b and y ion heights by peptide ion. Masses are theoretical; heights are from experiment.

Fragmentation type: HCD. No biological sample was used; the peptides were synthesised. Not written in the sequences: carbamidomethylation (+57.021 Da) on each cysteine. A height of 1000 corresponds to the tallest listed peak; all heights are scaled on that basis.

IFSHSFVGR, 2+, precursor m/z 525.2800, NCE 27
936.469 (rel. int. 100) <y8>,
875.441 (rel. int. 10) <b8>,
818.420 (rel. int. 20) <b7>,
789.400 (rel. int. 720) <y7>,
719.351 (rel. int. 10) <b6>,
702.368 (rel. int. 200) <y6>,
572.283 (rel. int. 50) <b5>,
565.309 (rel. int. 500) <y5>,
485.251 (rel. int. 30) <b4>,
478.277 (rel. int. 160) <y4>,
468.738 (rel. int. 810) <y8++>,
395.204 (rel. int. 1000) <y7++>,
351.688 (rel. int. 410) <y6++>,
348.192 (rel. int. 50) <b3>,
331.209 (rel. int. 50) <y3>,
261.160 (rel. int. 240) <b2>,
232.140 (rel. int. 60) <y2>,
175.119 (rel. int. 30) <y1>

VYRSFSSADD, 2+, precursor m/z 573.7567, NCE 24
1047.438 (rel. int. 60) <y9>,
1013.469 (rel. int. 210) <b9>,
898.442 (rel. int. 830) <b8>,
884.374 (rel. int. 110) <y8>,
827.405 (rel. int. 320) <b7>,
740.373 (rel. int. 310) <b6>,
728.273 (rel. int. 20) <y7>,
653.341 (rel. int. 250) <b5>,
507.238 (rel. int. 900) <b9++>,
506.272 (rel. int. 40) <b4>,
494.173 (rel. int. 80) <y5>,
449.725 (rel. int. 100) <b8++>,
419.240 (rel. int. 110) <b3>,
414.206 (rel. int. 60) <b7++>,
407.141 (rel. int. 90) <y4>,
370.690 (rel. int. 20) <b6++>,
320.109 (rel. int. 120) <y3>,
263.139 (rel. int. 80) <b2>,
249.072 (rel. int. 1000) <y2>,
134.045 (rel. int. 230) <y1>

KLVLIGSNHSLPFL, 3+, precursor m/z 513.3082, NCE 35
1162.694 (rel. int. 100) <b11>,
1049.610 (rel. int. 50) <b10>,
962.578 (rel. int. 20) <b9>,
825.519 (rel. int. 50) <b8>,
703.911 (rel. int. 50) <b13++>,
630.377 (rel. int. 150) <b12++>,
581.851 (rel. int. 540) <b11++>,
567.423 (rel. int. 90) <b5>,
525.309 (rel. int. 1000) <b10++>,
481.793 (rel. int. 300) <b9++>,
454.339 (rel. int. 190) <b4>,
376.223 (rel. int. 130) <y3>,
341.255 (rel. int. 130) <b3>,
279.170 (rel. int. 210) <y2>,
242.186 (rel. int. 60) <b2>,
132.102 (rel. int. 930) <y1>

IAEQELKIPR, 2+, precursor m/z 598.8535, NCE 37
1083.616 (rel. int. 330) <y9>,
1012.579 (rel. int. 510) <y8>,
925.535 (rel. int. 30) <b8>,
883.536 (rel. int. 530) <y7>,
812.451 (rel. int. 70) <b7>,
755.477 (rel. int. 740) <y6>,
684.356 (rel. int. 10) <b6>,
626.435 (rel. int. 780) <y5>,
571.272 (rel. int. 120) <b5>,
542.311 (rel. int. 470) <y9++>,
513.351 (rel. int. 660) <y4>,
506.793 (rel. int. 220) <y8++>,
463.271 (rel. int. 10) <b8++>,
442.272 (rel. int. 100) <y7++>,
385.256 (rel. int. 520) <y3>,
378.242 (rel. int. 20) <y6++>,
314.171 (rel. int. 140) <b3>,
313.721 (rel. int. 40) <y5++>,
272.172 (rel. int. 1000) <y2>,
185.128 (rel. int. 590) <b2>,
175.119 (rel. int. 270) <y1>

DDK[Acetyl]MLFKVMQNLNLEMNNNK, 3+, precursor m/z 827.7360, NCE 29
1462.678 (rel. int. 60) <y12>,
1331.637 (rel. int. 40) <y11>,
1278.622 (rel. int. 40) <b10>,
1203.579 (rel. int. 140) <y10>,
1150.563 (rel. int. 170) <b9>,
1089.536 (rel. int. 210) <y9>,
1041.021 (rel. int. 150) <y17++>,
1019.523 (rel. int. 270) <b8>,
976.452 (rel. int. 570) <y8>,
975.500 (rel. int. 170) <y16++>,
920.455 (rel. int. 50) <b7>,
918.958 (rel. int. 130) <y15++>,
866.942 (rel. int. 50) <b14++>,
862.409 (rel. int. 420) <y7>,
845.424 (rel. int. 150) <y14++>,
792.360 (rel. int. 100) <b6>,
753.378 (rel. int. 60) <b12++>,
749.325 (rel. int. 440) <y6>,
696.836 (rel. int. 110) <b11++>,
645.291 (rel. int. 220) <b5>,
620.282 (rel. int. 320) <y5>,
532.207 (rel. int. 230) <b4>,
489.242 (rel. int. 150) <y4>,
401.167 (rel. int. 1000) <b3>,
375.199 (rel. int. 50) <y3>,
261.156 (rel. int. 120) <y2>,
147.113 (rel. int. 50) <y1>

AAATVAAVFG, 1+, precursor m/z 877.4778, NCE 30
655.377 (rel. int. 125) <b8>,
556.309 (rel. int. 786) <b7>,
485.272 (rel. int. 1000) <b6>,
414.235 (rel. int. 643) <b5>,
322.176 (rel. int. 36) <y3>,
315.166 (rel. int. 357) <b4>,
223.108 (rel. int. 161) <y2>,
214.119 (rel. int. 179) <b3>,
143.081 (rel. int. 89) <b2>